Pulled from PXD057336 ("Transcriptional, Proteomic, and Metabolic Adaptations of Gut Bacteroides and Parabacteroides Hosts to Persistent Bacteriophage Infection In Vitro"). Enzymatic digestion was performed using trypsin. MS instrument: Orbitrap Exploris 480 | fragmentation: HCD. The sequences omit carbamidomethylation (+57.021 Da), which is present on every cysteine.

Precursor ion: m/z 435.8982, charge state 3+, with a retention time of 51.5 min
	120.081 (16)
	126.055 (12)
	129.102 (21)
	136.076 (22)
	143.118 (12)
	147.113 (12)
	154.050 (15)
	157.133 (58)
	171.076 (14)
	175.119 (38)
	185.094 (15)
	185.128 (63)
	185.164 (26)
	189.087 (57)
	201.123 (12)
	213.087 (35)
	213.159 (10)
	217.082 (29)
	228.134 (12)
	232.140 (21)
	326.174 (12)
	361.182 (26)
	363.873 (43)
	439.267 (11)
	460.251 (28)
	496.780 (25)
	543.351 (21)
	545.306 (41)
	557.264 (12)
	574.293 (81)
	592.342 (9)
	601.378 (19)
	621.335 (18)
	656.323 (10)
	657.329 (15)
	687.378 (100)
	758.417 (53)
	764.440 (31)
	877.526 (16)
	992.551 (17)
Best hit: SEPDIYNAIKR (confidence 0.99)
PTMs: none; Calculated mass: 1304.6725 Da; Precursor error: +0.2 ppm; Cleavages seen: 6 of 10; Neutral mass: 1304.673 Da; Order not fixed by the main ion series: S1-E2, N7-K10
Assigned peaks:
mz,ion
136.076,immonium Y
175.119,y1
189.087,a2
217.082,b2
326.174,internal PDI
363.873,y9^3
439.267,y7^2
496.780,y8^2
545.306,y9^2
601.378,y5
764.440,y6
877.526,y7
992.551,y8